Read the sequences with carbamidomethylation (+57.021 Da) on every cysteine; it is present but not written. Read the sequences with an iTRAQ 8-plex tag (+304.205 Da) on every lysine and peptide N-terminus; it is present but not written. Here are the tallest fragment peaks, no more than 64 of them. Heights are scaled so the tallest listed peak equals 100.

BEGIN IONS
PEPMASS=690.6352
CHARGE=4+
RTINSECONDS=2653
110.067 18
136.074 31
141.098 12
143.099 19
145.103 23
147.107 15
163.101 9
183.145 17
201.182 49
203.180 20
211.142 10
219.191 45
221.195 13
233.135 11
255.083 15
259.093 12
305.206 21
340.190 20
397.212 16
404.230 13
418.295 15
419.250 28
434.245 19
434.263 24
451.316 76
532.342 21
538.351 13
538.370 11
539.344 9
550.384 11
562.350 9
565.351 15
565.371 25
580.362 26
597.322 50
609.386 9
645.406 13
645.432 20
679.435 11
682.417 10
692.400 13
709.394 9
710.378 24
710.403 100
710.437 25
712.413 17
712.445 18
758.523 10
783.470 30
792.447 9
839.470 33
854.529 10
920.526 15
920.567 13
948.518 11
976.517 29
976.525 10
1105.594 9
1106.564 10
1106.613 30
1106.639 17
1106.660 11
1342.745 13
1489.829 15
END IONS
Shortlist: {"LNSYGHIIGTEYISDLVEK": "90%"}
Modifications: only the fixed ones | Formula: C111[13C]14H199N29[15N]2O38 | Theoretical neutral mass: 2758.5003 Da | Explained intensity: 22% | Bonds covered: 7 of 18 | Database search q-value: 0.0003 | Neutral mass: 2758.512 Da | Stretches of unproven order: S3-G5, I7-L16
Assignments: 136.074 imm. Y, 418.295 b1, 451.316 y1, 532.342 b2, 562.350 y2-H2O, 580.362 y2, 679.435 y3, 839.470 b5, 948.518 a6, 976.517 b6, 1105.594 y17-H2O++, 1342.745 b10-H2O

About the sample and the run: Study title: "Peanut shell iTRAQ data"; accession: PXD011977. The sample originates from Arachis hypogaea. Conditions of this sample: run type: fraction series; material: shell; extract: high-pH reversed-phase peptide fraction; itraq channels: mixed treatment conditions. The digest was prepared with trypsin. The instrument used was TripleTOF 5600.